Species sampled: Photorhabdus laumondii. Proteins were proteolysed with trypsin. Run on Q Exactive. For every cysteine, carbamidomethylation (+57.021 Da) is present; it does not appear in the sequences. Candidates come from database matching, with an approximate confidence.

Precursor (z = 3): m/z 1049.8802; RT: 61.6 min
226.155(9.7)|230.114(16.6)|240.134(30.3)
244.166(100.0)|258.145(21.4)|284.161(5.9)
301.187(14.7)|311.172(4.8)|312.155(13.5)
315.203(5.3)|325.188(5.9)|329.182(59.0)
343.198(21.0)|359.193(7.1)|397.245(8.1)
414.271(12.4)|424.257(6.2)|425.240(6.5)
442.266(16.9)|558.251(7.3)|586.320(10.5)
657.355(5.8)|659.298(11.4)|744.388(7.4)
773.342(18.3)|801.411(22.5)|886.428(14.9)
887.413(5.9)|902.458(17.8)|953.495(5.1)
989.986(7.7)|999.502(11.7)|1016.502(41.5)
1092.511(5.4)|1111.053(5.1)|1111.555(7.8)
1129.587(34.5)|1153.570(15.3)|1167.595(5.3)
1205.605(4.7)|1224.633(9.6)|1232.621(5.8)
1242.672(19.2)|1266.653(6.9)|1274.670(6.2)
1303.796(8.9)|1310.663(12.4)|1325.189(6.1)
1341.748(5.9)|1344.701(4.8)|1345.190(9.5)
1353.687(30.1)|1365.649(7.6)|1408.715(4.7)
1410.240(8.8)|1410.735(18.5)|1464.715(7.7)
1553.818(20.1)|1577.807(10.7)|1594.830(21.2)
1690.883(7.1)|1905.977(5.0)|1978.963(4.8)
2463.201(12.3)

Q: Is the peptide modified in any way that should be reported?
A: Nope.

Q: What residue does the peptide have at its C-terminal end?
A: It is lysine (K).

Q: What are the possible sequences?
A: VSAAIGTTLLLEHCQPDVIINTGSAGGLDPK - confident, 99%

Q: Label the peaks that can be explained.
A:
ion	m/z
y(2)-H2O	226.16
int(SAA)	230.11
b(3)-H2O	240.13
y(2)	244.17
b(3)	258.15
a(4)	301.19
b(4)-H2O	311.17
int(PDV)	312.16
b(4)	329.18
int(SAAI)	343.20
y(3)	359.19
a(5)	414.27
b(5)-H2O	424.26
int(PDVI)	425.24
b(5)	442.27
y(6)	586.32
y(7)	657.36
y(8)	744.39
y(9)	801.41
y(10)	902.46
b(18)^2	953.50
y(19)^2	989.99
y(11)	1016.50
y(21)^2	1111.05
y(21)^2 isotope	1111.56
y(12)	1129.59
y(22)^2	1167.60
y(13)	1242.67
y(25)^2	1325.19
y(14)	1341.75
y(26)-NH3^2	1345.19
y(26)^2	1353.69
y(27)^2	1410.24
y(27)^2 isotope	1410.74
y(16)	1553.82
b(15)-NH3	1577.81
b(15)	1594.83
b(18)	1905.98
y(19)	1978.96

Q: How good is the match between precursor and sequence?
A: The expected m/z is 1049.8833, making the error -3.0 ppm.

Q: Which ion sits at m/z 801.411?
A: m/z 801.411 represents y(9), namely the last 9 residues (GSAGGLDPK), charge 1+.